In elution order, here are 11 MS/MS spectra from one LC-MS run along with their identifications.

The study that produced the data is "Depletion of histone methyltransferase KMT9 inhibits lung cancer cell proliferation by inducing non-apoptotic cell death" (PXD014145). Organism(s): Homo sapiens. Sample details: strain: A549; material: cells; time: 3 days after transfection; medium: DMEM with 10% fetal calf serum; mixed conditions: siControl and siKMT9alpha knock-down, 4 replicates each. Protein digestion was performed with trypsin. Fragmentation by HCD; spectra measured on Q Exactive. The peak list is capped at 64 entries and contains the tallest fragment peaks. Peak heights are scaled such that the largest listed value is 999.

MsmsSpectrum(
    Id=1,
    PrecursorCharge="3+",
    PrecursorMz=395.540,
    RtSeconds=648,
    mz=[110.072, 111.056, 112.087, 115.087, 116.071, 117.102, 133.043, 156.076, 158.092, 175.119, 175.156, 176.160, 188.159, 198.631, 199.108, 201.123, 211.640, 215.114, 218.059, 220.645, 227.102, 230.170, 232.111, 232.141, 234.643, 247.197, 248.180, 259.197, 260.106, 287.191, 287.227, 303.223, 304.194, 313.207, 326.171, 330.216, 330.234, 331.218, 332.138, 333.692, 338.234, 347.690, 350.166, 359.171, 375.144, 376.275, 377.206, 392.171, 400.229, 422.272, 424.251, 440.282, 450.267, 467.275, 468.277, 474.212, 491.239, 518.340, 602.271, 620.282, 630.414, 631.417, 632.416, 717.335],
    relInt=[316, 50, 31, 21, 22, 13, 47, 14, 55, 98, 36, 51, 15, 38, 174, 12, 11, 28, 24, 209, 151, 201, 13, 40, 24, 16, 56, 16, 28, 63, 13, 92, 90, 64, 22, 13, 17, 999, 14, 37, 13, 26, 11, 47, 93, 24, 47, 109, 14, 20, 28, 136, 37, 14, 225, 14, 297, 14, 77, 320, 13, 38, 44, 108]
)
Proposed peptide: [+229.1629]-THPEVC[+57.0215]GR
Probability: 0.99
Modified residues: a TMT 6/10/11-plex tag on the N-terminus and carbamidomethylation on C6
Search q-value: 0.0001
Source protein: TRAF-type zinc finger domain-containing protein 1 (TRAFD1, O14545)
Location: 130-137
Precursor neutral mass: 1183.598 Da
Residues whose order the peaks leave open: none
Fragment annotation:
- 331.218: b1
- 620.282: y5
- 110.072: immonium H
- 491.239: y4
- 468.277: b2
- 230.170: cleaved tag
- 199.108: internal PE-CO
- 227.102: internal PE
- 440.282: a2
- 392.171: y3
- 717.335: y6
- 175.119: y1
- 375.144: y3-NH3
- 303.223: a1
- 602.271: y5-H2O
- 158.092: y1-NH3
- 133.043: immonium C(cam)
- 359.171: y6(2+)
- 232.141: y2
- 450.267: b2-H2O
- 112.087: immonium R-NH3
- 260.106: internal VC[+57.0215]
- 215.114: y2-NH3
- 347.690: b4(2+)
- 218.059: internal C[+57.0215]G
- 234.643: b2(2+)
- 326.171: internal PEV
- 474.212: y4-NH3
- 232.111: internal VC[+57.0215]-CO
- 350.166: y6-H2O(2+)

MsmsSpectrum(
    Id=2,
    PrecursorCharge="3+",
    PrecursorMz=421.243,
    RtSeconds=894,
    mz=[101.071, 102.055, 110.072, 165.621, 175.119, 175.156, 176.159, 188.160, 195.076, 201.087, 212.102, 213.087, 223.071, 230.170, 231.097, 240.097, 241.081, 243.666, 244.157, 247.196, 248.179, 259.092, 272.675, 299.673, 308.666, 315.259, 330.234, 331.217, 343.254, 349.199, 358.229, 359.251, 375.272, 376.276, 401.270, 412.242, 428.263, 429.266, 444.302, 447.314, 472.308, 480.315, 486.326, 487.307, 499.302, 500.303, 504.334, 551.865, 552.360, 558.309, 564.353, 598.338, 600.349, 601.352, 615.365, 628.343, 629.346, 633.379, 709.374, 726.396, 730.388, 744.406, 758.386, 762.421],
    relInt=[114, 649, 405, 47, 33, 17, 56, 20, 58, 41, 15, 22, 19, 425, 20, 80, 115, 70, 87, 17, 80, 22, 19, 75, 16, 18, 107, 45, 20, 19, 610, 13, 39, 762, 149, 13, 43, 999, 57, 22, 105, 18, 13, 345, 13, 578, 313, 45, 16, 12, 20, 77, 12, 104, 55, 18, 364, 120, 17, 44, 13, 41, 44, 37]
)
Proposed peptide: [+229.1629]-QAAEEQK[+229.1629]
Probability: 0.99
Modified residues: a TMT 6/10/11-plex tag on the N-terminus and a TMT 6/10/11-plex tag on K7
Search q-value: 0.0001
Source protein: Cytochrome c oxidase assembly protein COX14 (COX14, Q96I36)
Location: 46-52
Precursor neutral mass: 1260.707 Da
Residues whose order the peaks leave open: none
Fragment annotation:
- 429.266: b2
- 376.276: y1
- 102.055: immonium E
- 358.229: b1
- 500.303: b3
- 230.170: cleaved tag
- 629.346: b4
- 487.307: y2-NH3
- 504.334: y2
- 401.270: a2
- 633.379: y3
- 241.081: internal EE-H2O
- 101.071: immonium Q
- 330.234: a1
- 472.308: a3
- 601.352: a4
- 244.157: y2-NH3(2+)
- 615.365: y3-H2O
- 758.386: b5
- 201.087: internal AE
- 744.406: y4-H2O
- 762.421: y4
- 259.092: internal EE
- 231.097: internal EE-CO
- 486.326: y2-H2O
- 412.242: b2-NH3
- 359.251: y1-NH3

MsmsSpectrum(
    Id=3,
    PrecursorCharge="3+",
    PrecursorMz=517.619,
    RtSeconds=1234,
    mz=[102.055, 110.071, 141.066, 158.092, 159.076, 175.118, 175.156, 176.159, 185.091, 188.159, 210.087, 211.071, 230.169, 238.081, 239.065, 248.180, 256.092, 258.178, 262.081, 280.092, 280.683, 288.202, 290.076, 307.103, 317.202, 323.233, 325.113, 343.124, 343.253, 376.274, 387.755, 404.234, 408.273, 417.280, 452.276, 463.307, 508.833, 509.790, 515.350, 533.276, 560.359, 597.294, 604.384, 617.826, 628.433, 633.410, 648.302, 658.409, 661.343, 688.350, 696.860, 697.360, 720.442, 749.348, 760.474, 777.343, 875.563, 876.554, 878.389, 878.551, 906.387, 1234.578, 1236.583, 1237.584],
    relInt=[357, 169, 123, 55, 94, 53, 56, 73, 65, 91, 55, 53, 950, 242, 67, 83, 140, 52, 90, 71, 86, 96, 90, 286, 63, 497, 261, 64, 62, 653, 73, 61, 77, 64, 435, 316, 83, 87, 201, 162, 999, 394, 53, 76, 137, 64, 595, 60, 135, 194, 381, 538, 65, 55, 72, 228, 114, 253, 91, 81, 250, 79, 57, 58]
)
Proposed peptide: [+229.1629]-SSEDEELRK[+229.1629]
Probability: 0.99
Modified residues: a TMT 6/10/11-plex tag on the N-terminus and a TMT 6/10/11-plex tag on K9
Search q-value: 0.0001
Source protein: Serine/threonine-protein phosphatase 1 regulatory subunit 10 (PPP1R10, Q96QC0)
Location: 123-131
Precursor neutral mass: 1549.835 Da
Residues whose order the peaks leave open: L7-R8
Fragment annotation:
- 230.169: cleaved tag
- 376.274: y1
- 648.302: b4
- 323.233: y3(2+)
- 452.276: y5(2+)
- 102.055: immonium E
- 906.387: b6
- 777.343: b5
- 515.350: y2-NH3
- 533.276: b3
- 628.433: y3-NH3
- 878.389: a6
- 509.790: y6(2+)
- 617.826: y8(2+)
- 387.755: y4(2+)
- 317.202: b1
- 404.234: b2
- 749.348: a5
- 258.178: y2-NH3(2+)

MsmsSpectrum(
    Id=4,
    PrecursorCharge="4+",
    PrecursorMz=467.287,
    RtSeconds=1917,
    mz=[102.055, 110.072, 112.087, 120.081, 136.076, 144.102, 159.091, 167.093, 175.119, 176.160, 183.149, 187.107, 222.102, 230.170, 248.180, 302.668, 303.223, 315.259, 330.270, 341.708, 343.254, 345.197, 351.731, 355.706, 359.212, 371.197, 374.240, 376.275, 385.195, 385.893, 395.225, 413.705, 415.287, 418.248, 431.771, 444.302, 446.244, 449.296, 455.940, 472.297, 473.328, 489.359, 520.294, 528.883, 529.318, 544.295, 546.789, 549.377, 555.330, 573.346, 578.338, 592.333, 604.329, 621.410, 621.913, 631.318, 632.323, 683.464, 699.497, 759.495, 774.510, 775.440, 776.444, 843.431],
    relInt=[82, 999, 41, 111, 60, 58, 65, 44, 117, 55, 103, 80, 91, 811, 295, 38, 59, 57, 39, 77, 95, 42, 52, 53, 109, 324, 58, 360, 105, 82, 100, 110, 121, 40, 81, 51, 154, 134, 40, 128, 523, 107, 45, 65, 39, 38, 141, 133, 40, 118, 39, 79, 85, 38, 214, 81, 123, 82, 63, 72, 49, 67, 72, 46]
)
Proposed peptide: [+229.1629]-ESWHGK[+229.1629]PLPK[+229.1629]
Probability: 0.99
Modified residues: a TMT 6/10/11-plex tag on the N-terminus, a TMT 6/10/11-plex tag on K6 and a TMT 6/10/11-plex tag on K10
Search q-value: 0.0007
Source protein: Transketolase (TKT, P29401)
Location: 255-264
Precursor neutral mass: 1865.119 Da
Residues whose order the peaks leave open: P7-L8
Fragment annotation:
- 110.072: immonium H
- 230.170: cleaved tag
- 473.328: y2
- 376.275: y1
- 446.244: b2
- 549.377: y6(2+)
- 632.323: b3
- 413.705: b5(2+)
- 359.212: b1
- 385.195: b4(2+)
- 395.225: b6(3+)
- 604.329: a3
- 683.464: y4
- 102.055: immonium E
- 592.333: b6(2+)
- 159.091: immonium W
- 418.248: a2

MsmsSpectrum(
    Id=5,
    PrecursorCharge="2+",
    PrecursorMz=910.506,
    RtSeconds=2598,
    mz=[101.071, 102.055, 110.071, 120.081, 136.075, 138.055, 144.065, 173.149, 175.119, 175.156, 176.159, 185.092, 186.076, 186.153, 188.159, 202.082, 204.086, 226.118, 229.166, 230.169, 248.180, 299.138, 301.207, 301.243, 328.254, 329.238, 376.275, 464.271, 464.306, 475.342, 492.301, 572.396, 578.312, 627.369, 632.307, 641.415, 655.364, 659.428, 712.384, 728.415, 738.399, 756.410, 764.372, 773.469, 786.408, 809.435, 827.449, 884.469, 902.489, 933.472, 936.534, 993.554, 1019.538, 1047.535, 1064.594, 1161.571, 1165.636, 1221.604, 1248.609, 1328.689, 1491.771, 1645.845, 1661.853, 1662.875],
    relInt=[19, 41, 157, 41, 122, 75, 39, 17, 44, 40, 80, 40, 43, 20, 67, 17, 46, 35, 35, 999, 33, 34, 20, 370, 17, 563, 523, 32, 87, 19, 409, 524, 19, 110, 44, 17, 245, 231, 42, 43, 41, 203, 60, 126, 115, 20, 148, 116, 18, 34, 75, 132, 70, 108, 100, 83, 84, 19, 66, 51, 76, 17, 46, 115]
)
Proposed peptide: [+229.1629]-VYYTAGYNSPVK[+229.1629]
Probability: 0.99
Modified residues: a TMT 6/10/11-plex tag on the N-terminus and a TMT 6/10/11-plex tag on K12
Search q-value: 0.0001
Source protein: Heme-binding protein 2 (HEBP2, Q9Y5Z4)
Location: 173-184
Precursor neutral mass: 1818.997 Da
Residues whose order the peaks leave open: none
Fragment annotation:
- 230.169: cleaved tag
- 329.238: b1
- 572.396: y3
- 376.275: y1
- 492.301: b2
- 301.243: a1
- 655.364: b3
- 659.428: y4
- 756.410: b4
- 827.449: b5
- 993.554: y7
- 773.469: y5
- 136.075: immonium Y
- 884.469: b6
- 627.369: a3
- 1047.535: b7
- 1064.594: y8
- 464.306: a2
- 1165.636: y9
- 1161.571: b8
- 1491.771: y11
- 936.534: y6
- 1019.538: a7
- 1248.609: b9
- 728.415: a4
- 738.399: b4-H2O
- 185.092: internal SP
- 809.435: b5-H2O
- 475.342: y2
- 641.415: y4-H2O
- 202.082: internal NS

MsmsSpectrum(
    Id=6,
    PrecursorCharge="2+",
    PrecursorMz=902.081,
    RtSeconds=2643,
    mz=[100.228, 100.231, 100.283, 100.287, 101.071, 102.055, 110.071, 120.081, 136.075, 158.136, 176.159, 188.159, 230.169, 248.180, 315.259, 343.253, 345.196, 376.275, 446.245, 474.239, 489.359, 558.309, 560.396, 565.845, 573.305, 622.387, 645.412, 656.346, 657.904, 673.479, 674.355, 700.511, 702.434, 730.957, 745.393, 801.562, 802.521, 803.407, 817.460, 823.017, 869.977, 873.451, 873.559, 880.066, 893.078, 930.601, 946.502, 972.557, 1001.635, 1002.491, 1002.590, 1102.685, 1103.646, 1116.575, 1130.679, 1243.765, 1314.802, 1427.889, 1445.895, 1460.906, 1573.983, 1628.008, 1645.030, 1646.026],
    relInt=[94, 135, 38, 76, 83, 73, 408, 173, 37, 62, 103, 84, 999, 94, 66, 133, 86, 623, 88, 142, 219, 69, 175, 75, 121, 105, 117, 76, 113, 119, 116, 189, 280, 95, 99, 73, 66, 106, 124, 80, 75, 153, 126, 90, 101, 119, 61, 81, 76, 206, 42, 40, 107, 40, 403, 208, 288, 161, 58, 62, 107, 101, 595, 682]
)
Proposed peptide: [+229.1629]-LK[+229.1629]TEAEIALK[+229.1629]
Probability: 0.99
Modified residues: a TMT 6/10/11-plex tag on the N-terminus, a TMT 6/10/11-plex tag on K2 and a TMT 6/10/11-plex tag on K10
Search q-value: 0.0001
Source protein: Plectin (PLEC, Q15149)
Location: 1985-1994
Precursor neutral mass: 1802.147 Da
Residues whose order the peaks leave open: none
Fragment annotation:
- 230.169: cleaved tag
- 376.275: y1
- 1130.679: b6
- 1314.802: b8
- 489.359: y2
- 1243.765: b7
- 700.511: b2
- 560.396: y3
- 1427.889: b9
- 343.253: b1
- 873.559: y6
- 673.479: y4
- 930.601: b4
- 657.904: b8(2+)
- 1103.646: y8
- 622.387: b7(2+)
- 893.078: parent-H2O(2+)
- 730.957: y9(2+)
- 1001.635: b5
- 565.845: b6(2+)
- 102.055: immonium E
- 801.562: b3
- 802.521: y5
- 315.259: a1
- 1460.906: y9
- 1102.685: a6

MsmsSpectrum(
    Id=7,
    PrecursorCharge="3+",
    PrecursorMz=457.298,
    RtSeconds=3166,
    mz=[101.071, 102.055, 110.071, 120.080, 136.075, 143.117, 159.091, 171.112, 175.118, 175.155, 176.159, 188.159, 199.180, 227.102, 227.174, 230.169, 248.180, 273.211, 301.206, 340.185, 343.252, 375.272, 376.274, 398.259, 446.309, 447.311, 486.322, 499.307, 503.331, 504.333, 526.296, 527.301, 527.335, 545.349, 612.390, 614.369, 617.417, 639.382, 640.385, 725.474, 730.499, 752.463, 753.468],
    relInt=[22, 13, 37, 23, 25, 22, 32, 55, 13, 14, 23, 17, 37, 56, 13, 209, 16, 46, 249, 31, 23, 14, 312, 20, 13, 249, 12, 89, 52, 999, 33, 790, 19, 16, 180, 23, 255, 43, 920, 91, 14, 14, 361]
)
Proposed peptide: [+229.1629]-APELLLGAK[+229.1629]
Probability: 0.99
Modified residues: a TMT 6/10/11-plex tag on the N-terminus and a TMT 6/10/11-plex tag on K9
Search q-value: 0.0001
Precursor neutral mass: 1368.872 Da
Residues whose order the peaks leave open: none
Fragment annotation:
- 504.333: y3
- 640.385: b4
- 527.301: b3
- 753.468: b5
- 376.274: y1
- 617.417: y4
- 301.206: b1
- 447.311: y2
- 230.169: cleaved tag
- 612.390: a4
- 725.474: a5
- 499.307: a3
- 227.102: internal PE
- 171.112: internal LG
- 273.211: a1
- 199.180: internal LL-CO
- 340.185: internal PEL
- 143.117: internal LG-CO
- 398.259: b2
- 730.499: y5
- 227.174: internal LL
- 102.055: immonium E
- 486.322: y3-H2O

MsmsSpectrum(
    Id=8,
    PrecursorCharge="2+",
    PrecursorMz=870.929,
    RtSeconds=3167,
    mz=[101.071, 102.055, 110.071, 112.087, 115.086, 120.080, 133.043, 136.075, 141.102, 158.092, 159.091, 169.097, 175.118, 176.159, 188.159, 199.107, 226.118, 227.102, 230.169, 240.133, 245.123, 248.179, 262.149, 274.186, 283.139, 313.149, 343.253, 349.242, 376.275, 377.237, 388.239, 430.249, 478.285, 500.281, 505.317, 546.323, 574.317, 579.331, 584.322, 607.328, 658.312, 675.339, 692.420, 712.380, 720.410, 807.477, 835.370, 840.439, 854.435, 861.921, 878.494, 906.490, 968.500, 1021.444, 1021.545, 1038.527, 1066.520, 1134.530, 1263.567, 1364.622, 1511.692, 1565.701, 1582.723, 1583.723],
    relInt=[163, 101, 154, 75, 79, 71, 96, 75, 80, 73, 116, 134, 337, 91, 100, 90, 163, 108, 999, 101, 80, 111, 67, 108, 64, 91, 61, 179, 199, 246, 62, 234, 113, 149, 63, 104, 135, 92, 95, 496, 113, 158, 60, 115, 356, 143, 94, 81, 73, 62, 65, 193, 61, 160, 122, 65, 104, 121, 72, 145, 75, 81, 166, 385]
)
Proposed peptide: [+229.1629]-FTEIWC[+57.0215]PQSTSR
Probability: 0.99
Modified residues: a TMT 6/10/11-plex tag on the N-terminus and carbamidomethylation on C6
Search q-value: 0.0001
Source protein: Midasin (MDN1, Q9NU22)
Location: 1540-1551
Precursor neutral mass: 1739.843 Da
Residues whose order the peaks leave open: P7-T10
Fragment annotation:
- 230.169: cleaved tag
- 607.328: b3
- 720.410: b4
- 175.118: y1
- 377.237: b1
- 906.490: b5
- 349.242: a1
- 101.071: immonium Q
- 1021.444: y8
- 675.339: y6
- 1364.622: y11
- 1134.530: y9
- 159.091: immonium W
- 478.285: b2
- 658.312: y6-NH3
- 1066.520: b6
- 102.055: immonium E
- 133.043: immonium C(cam)
- 835.370: y7
- 579.331: a3
- 313.149: internal PQS
- 245.123: y2-NH3
- 112.087: immonium R-NH3
- 158.092: y1-NH3
- 1263.567: y10
- 120.080: immonium F
- 262.149: y2
- 1038.527: a6
- 878.494: a5
- 861.921: parent-H2O(2+)
- 692.420: a4

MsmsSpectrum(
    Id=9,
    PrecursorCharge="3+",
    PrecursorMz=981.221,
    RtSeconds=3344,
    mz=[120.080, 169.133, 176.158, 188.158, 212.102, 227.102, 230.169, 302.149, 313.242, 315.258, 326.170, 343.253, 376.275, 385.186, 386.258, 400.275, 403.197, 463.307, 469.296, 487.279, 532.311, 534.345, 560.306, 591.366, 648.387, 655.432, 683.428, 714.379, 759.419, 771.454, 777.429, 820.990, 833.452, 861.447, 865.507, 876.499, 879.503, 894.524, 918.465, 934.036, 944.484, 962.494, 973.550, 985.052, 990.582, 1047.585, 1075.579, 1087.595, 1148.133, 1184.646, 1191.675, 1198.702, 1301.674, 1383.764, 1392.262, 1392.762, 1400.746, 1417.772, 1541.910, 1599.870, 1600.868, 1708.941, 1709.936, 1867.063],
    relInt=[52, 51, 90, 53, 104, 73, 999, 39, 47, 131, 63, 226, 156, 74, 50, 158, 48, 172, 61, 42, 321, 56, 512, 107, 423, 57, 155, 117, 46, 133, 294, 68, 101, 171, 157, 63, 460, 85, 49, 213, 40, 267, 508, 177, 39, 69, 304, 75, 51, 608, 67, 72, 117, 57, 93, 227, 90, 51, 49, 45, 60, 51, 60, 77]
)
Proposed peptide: [+229.1629]-LGC[+57.0215]PGFTLPEVK[+229.1629]PNPVEGGASK[+229.1629]
Probability: 0.99
Modified residues: a TMT 6/10/11-plex tag on the N-terminus, carbamidomethylation on C3, a TMT 6/10/11-plex tag on K12 and a TMT 6/10/11-plex tag on K22
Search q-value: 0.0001
Source protein: Glutamate--cysteine ligase catalytic subunit (GCLC, P48506)
Location: 150-171
Precursor neutral mass: 2940.641 Da
Residues whose order the peaks leave open: P4-G5, P9-E10
Fragment annotation:
- 230.169: cleaved tag
- 1184.646: y10
- 560.306: b3
- 973.550: y8
- 879.503: b12(2+)
- 648.387: y5
- 532.311: a3
- 1075.579: b8
- 777.429: y6
- 962.494: b7
- 343.253: b1
- 934.036: y14(2+)
- 985.052: b14(2+)
- 463.307: y2
- 861.447: b6
- 400.275: b2
- 376.275: y1
- 683.428: internal PEVK[+229.1629]
- 771.454: y11(2+)
- 315.258: a1
- 714.379: b5
- 1301.674: b10
- 591.366: y4
- 212.102: internal PN
- 833.452: a6
- 1400.746: b11
- 894.524: internal PEVK[+229.1629]PN
- 1867.063: y14
- 1087.595: y9
- 227.102: internal PE
- 1047.585: a8
- 820.990: y12(2+)
- 1191.675: y19(2+)
- 876.499: y7
- 326.170: internal PEV
- 534.345: y3
- 120.080: immonium F
- 1541.910: y11
- 403.197: internal PGFT
- 759.419: y6-H2O
- 487.279: y8(2+)
- 944.484: b7-H2O
- 302.149: internal PGF
- 990.582: y15(2+)

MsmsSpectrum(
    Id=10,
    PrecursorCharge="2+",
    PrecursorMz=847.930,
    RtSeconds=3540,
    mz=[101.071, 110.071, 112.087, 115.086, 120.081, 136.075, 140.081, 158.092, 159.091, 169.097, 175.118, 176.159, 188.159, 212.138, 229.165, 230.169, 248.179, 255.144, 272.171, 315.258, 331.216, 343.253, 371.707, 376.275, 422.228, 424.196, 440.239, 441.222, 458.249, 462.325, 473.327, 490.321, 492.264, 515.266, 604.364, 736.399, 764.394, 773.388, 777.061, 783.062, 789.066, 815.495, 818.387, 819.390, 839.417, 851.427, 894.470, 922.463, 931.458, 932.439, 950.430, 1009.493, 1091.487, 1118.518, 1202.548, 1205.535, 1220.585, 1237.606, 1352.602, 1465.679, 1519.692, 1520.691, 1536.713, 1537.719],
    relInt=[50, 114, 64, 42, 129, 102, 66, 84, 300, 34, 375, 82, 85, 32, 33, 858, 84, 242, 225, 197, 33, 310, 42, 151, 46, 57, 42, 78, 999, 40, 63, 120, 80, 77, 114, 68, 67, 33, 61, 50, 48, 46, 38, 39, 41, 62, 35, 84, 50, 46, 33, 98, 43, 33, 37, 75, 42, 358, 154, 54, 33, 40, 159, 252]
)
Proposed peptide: [+229.1629]-LFNC[+57.0215]SASLDWPR
Probability: 0.99
Modified residues: a TMT 6/10/11-plex tag on the N-terminus and carbamidomethylation on C4
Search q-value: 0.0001
Source protein: Ribosomal biogenesis protein LAS1L (LAS1L, Q9Y4W2)
Location: 453-464
Precursor neutral mass: 1693.845 Da
Residues whose order the peaks leave open: L8-D9
Fragment annotation:
- 458.249: y3
- 230.169: cleaved tag
- 175.118: y1
- 1237.606: b9
- 343.253: b1
- 159.091: immonium W
- 255.144: y2-NH3
- 272.171: y2
- 315.258: a1
- 1352.602: y11
- 120.081: immonium F
- 490.321: b2
- 604.364: b3
- 1009.493: b7
- 158.092: y1-NH3
- 922.463: b6
- 441.222: y3-NH3
- 1205.535: y10
- 736.399: a4
- 764.394: b4
- 112.087: immonium R-NH3
- 851.427: b5
- 931.458: y8
- 1091.487: y9
- 1220.585: b9-NH3
- 440.239: y3-H2O
- 839.417: parent-NH3(2+)
- 462.325: a2
- 894.470: a6
- 773.388: y6

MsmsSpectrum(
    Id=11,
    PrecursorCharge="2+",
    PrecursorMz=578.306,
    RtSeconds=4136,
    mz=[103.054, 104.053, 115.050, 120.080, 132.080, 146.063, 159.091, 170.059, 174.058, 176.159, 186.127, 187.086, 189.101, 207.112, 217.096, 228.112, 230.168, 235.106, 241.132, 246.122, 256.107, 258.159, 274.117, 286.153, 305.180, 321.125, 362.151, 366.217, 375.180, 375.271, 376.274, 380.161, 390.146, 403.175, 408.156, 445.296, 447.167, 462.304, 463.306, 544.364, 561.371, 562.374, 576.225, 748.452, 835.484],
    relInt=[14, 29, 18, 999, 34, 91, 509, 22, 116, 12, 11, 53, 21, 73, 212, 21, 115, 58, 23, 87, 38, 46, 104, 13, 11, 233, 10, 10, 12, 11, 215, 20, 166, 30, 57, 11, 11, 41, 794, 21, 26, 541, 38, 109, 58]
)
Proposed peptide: [+42.0106]-MFSWVSK[+229.1629]
Probability: 0.99
Modified residues: acetylation on the N-terminus and a TMT 6/10/11-plex tag on K7
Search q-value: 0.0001
Source protein: EH domain-containing protein 1 (EHD1, Q9H4M9)
Location: 1-7
Precursor neutral mass: 1154.597 Da
Residues whose order the peaks leave open: none
Fragment annotation:
- 120.080: immonium F
- 463.306: y2
- 562.374: y3
- 159.091: immonium W
- 321.125: b2
- 376.274: y1
- 217.096: internal FS-H2O
- 390.146: b3-H2O
- 174.058: b1
- 230.168: cleaved tag
- 748.452: y4
- 274.117: internal SW
- 146.063: a1
- 246.122: internal SW-CO
- 207.112: internal FS-CO
- 235.106: internal FS
- 835.484: y5
- 408.156: b3
- 258.159: internal WV-CO
- 576.225: b4-H2O
- 256.107: internal SW-H2O
- 104.053: immonium M
- 544.364: y3-H2O
- 380.161: a3
- 286.153: internal WV
- 445.296: y2-H2O
- 366.217: y4-NH3(2+)